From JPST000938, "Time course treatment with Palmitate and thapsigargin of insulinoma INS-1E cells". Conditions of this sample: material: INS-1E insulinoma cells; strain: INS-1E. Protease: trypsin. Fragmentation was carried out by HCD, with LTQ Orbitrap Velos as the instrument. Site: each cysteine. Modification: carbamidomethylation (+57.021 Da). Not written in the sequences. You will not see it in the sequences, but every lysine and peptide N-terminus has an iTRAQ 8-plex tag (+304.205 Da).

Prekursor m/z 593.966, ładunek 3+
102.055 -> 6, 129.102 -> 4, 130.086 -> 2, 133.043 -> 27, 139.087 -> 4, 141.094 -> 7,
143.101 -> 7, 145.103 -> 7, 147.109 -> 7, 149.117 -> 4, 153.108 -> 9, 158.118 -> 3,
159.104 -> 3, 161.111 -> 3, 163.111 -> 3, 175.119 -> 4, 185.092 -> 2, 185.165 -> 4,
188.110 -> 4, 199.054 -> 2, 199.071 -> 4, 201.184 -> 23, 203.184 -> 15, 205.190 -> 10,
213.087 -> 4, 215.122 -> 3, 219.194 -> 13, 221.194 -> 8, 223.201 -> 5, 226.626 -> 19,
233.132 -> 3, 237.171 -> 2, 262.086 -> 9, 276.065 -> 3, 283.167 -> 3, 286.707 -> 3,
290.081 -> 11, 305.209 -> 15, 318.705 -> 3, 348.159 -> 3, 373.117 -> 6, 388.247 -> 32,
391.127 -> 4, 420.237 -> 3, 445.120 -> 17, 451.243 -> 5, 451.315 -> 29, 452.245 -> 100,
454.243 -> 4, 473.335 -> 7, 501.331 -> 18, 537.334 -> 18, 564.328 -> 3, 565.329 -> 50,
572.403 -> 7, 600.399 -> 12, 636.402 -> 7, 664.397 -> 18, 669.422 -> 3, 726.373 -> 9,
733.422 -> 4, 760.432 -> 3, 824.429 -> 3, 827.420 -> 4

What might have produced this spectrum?
M(ox)LVCETCDK - near certain, 99%

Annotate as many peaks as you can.
451.32	y1 +K
726.37	y3 +CD
827.42	y4 +T
452.25	b1 +M(ox)
565.33	b2 +L
664.40	b3 +V
824.43	b4 +C
501.33	b2-CH4SO
600.40	b3-CH4SO
760.43	b4-CH4SO
537.33	a2
636.40	a3
373.12	internal CET-H2O
391.13	internal CET
102.06	Imm-E
133.04	Imm-C(cam)
305.21	whole tag

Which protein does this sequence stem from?
Histone-lysine N-methyltransferase 2D (Kmt2d, A0A0G2JVD6, Rattus norvegicus), residues 288 to 296 (other genes whose proteins hold it: 1).

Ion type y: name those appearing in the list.
y1, y3 and y4.